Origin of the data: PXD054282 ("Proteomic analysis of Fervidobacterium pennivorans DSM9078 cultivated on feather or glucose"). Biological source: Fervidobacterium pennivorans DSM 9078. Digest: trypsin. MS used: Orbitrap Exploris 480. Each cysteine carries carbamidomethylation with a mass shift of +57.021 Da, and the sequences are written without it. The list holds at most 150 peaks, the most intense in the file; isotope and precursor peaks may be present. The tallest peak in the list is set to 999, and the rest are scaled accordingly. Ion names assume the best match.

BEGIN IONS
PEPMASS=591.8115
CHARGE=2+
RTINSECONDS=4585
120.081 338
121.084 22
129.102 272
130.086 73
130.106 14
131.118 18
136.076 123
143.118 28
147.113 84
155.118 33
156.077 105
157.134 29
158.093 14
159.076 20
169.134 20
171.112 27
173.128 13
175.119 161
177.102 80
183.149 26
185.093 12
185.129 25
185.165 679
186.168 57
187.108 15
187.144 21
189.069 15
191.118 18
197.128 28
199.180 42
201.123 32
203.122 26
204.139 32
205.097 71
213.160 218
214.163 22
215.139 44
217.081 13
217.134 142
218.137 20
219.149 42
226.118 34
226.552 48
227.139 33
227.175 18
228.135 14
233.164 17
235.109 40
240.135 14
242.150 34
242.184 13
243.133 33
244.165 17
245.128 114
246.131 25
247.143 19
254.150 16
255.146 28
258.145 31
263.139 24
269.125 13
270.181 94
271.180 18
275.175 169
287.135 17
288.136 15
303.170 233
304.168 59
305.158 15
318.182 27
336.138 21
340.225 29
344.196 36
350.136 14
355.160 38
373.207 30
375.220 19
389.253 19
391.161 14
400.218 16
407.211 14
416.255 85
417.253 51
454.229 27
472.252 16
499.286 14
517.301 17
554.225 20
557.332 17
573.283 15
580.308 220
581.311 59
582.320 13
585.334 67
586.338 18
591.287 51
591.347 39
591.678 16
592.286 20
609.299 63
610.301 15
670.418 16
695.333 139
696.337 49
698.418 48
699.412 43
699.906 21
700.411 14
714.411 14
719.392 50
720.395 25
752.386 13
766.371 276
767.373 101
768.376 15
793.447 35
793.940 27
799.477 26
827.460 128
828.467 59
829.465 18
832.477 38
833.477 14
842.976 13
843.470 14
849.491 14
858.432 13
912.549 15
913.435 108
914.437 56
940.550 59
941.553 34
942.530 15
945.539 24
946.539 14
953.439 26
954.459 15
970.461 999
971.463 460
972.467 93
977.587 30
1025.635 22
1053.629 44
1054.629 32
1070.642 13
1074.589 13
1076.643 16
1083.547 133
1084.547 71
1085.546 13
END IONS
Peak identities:
| m/z | ion |
|---|---|
| 175.119 | y1 +R |
| 580.308 | y4 +YIE |
| 695.333 | y5 +D |
| 913.435 | y7 +FA |
| 970.461 | y8 +G |
| 1083.547 | y9 +L |
| 213.160 | b2 +VL |
| 270.181 | b3 +G |
| 417.253 | b4 +F |
| 766.371 | b7 +ADY |
| 158.093 | y1-NH3 |
| 287.135 | y2-NH3 |
| 400.218 | y3-NH3 |
| 953.439 | y8-NH3 |
| 185.165 | a2 |
| 242.184 | a3 |
| 389.253 | a4 |
| 143.118 | internal LG-CO |
| 171.112 | internal LG |
| 177.102 | internal GF-CO |
| 205.097 | internal GF |
| 215.139 | internal IE-CO |
| 243.133 | internal IE |
| 318.182 | internal LGF |
| 350.136 | internal ADY |
| 391.161 | internal GFAD |
| 120.081 | Imm-F |
| 136.076 | Imm-Y |
| 121.084 | Imm-F iso1 |
| 186.168 | a2 iso1 |
| 214.163 | b2 iso1 |
| 581.311 | y4 iso1 |
| 696.337 | y5 iso1 |
| 767.373 | b7 iso1 |
| 768.376 | b7 iso2 |
| 914.437 | y7 iso1 |
| 971.463 | y8 iso1 |
| 972.467 | y8 iso2 |
| 1084.547 | y9 iso1 |
| 1085.546 | y9 iso2 |
Potential peptides: {"VLGFADYIER": 0.99}
PTMs: none
Bond coverage: 8 of 9
Protein: Glutamyl-tRNA(Gln) amidotransferase subunit A (gatA, H9UEJ7)
Position in protein: 448-457
Organism: Fervidobacterium pennivorans
Neutral mass: 1181.608 Da